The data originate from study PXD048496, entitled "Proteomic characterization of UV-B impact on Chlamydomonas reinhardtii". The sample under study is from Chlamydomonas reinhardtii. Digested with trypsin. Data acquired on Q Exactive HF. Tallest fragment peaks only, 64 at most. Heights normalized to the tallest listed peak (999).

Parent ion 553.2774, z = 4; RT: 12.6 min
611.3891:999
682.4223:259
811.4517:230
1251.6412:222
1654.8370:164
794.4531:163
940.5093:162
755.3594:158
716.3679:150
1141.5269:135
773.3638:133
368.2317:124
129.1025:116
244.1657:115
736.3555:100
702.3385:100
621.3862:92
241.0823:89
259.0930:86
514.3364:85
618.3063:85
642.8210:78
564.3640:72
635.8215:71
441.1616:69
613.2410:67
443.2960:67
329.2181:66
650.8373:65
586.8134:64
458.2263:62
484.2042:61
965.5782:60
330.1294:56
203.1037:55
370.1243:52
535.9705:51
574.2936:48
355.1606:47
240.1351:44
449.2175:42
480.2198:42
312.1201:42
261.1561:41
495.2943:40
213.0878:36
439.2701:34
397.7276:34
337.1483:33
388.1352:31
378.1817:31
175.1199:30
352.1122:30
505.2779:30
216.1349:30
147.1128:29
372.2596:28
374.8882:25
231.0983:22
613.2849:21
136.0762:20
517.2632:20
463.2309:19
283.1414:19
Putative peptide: SKLPGAEEEAEEEEAPAAKPK
Match confidence: very strong
Error: +2.5 ppm
Matched intensity: 63%
Bonds covered: 12 of 20
From protein: Eukaryotic translation initiation factor 5B (CHLRE_02g078100v5, A0A2K3E0D8)
Taxon: Chlamydomonas reinhardtii
Order not fixed by the main ion series: S1-K2, P4-E11
Matched peaks:
147.1128 y1
244.1657 y2
372.2596 y3
443.2960 y4
514.3364 y5
611.3891 y6
682.4223 y7
811.4517 y8
940.5093 y9
216.1349 b2
329.2181 b3
1141.5269 b11
129.1025 y1-H2O
794.4531 y8-NH3
397.7276 y8-NH3^2
1251.6412 y12-H2O
755.3594 y14-H2O^2
231.0983 int(EE-CO)
240.1351 int(APA)
241.0823 int(EE-H2O)
259.0930 int(EE)
312.1201 int(AEE-H2O)
330.1294 int(AEE)
355.1606 int(PGAE)
368.2317 int(PAAK)
370.1243 int(EEE-H2O)
388.1352 int(EEE)
484.2042 int(PGAEE)